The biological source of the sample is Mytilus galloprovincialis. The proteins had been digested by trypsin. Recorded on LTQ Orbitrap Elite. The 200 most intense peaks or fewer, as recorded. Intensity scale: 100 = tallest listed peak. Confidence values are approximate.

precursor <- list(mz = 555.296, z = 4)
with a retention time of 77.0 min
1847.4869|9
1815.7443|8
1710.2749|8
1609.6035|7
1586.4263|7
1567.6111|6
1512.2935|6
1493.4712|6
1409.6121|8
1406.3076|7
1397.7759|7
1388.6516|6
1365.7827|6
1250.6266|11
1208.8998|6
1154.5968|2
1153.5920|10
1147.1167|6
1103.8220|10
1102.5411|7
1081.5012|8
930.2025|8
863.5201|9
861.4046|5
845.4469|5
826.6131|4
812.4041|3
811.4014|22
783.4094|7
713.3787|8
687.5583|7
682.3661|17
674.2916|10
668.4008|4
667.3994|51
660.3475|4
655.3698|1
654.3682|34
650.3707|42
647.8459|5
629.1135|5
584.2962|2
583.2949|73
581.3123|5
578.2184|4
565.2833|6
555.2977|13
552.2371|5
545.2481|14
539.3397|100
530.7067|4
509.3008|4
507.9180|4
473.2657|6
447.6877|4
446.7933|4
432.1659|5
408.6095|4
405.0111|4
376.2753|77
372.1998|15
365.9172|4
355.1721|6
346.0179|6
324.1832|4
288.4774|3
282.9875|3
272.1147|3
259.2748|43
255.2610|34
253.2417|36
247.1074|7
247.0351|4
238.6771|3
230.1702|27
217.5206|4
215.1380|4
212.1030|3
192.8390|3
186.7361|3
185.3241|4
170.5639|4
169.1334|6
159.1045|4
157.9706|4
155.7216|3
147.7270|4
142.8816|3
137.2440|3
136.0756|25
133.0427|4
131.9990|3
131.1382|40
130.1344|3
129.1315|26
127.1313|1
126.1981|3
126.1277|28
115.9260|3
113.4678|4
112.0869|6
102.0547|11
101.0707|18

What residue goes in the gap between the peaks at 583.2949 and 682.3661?
Gap: 99.0712 | Match: valine (V) | Residue mass: 99.0684

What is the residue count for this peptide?
Number of residues: 16.

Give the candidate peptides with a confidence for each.
TNRPNVELC[Carbamidomethyl]RDPVQYK[TMT6plex]
Confidence: firm, 99%
Other contenders: nothing close

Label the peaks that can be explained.
376.2753 y1 | 539.3397 y2 | 667.3994 y3 | 863.5201 y5 | 647.8459 y8^2 | 372.1998 b3 | 583.2949 b5 | 682.3661 b6 | 811.4014 b7 | 650.3707 y3-NH3 | 355.1721 b3-NH3 | 565.2833 b5-H2O | 654.3682 a6 | 783.4094 a7 | 555.2977 prec^4 | 212.1030 int. PN | 432.1659 int. C[Carbamidomethyl]RD | 545.2481 int. LC[Carbamidomethyl]RD | 101.0707 imm Q | 102.0547 imm E | 112.0869 imm R-NH3 | 133.0427 imm C(cam) | 136.0756 imm Y | 230.1702 intact tag | 126.1277 reporter | 127.1313 reporter | 129.1315 reporter | 130.1344 reporter | 131.1382 reporter | 584.2962 b5+i | 655.3698 a6+i | 668.4008 y3+i | 812.4041 b7+i

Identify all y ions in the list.
y1, y2, y3, y5 and y8.